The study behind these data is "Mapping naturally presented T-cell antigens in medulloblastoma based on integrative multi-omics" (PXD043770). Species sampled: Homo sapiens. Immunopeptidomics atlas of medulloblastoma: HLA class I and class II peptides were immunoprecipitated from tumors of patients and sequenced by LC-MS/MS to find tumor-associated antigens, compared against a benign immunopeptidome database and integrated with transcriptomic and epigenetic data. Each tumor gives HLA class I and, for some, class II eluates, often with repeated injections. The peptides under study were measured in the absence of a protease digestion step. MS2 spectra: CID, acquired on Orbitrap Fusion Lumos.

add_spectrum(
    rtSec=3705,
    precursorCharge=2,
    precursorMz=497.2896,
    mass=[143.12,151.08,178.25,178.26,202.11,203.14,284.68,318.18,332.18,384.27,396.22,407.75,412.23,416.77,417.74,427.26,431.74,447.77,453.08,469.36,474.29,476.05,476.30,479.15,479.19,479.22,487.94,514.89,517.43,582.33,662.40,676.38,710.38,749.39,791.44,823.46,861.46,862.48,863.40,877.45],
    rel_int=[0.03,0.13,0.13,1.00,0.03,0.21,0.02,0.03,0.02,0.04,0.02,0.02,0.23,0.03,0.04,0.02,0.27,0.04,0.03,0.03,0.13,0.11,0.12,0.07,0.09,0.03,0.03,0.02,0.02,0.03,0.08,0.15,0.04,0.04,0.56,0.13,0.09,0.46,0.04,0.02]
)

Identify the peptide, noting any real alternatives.
1) GIIQHIEAL [almost certain]

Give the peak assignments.
b7 (791.44) | b8 (862.48) | b8^2 (431.74) | y2 (203.14) | b6 (662.40) | y6 (710.38) | y5 (582.33) | a2 (143.12) | y3 (332.18) | b7^2 (396.22) | y4-18 (427.26)

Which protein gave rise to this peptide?
Heat shock 70 kDa protein 12B (HSPA12B, Q96MM6), residues 463 to 471.